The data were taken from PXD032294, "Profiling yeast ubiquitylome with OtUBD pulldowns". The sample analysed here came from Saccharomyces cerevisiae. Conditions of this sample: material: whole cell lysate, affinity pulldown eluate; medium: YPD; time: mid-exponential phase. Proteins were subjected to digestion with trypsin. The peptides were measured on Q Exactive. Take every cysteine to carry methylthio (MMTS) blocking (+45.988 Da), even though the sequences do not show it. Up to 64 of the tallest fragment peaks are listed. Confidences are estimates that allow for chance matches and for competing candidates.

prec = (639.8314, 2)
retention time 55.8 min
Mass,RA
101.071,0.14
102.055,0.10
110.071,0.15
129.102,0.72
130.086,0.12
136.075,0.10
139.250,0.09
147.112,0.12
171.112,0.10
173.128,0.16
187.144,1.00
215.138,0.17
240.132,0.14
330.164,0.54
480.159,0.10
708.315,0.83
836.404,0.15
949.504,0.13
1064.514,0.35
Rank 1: TLDIKPGYEDK - confident, 99%
Mods: none | Intensity explained: 83% | Bond coverage: 5 of 10 | Protein's organism: Saccharomyces cerevisiae | Measured neutral mass: 1277.648 Da
Interpreted peaks: 102.055: imm(E), 129.102: y1-H2O, 130.086: y1-NH3, 136.075: imm(Y), 147.112: y1, 187.144: a2, 215.138: b2, 330.164: b3, 708.315: y6, 836.404: y7, 949.504: y8, 1064.514: y9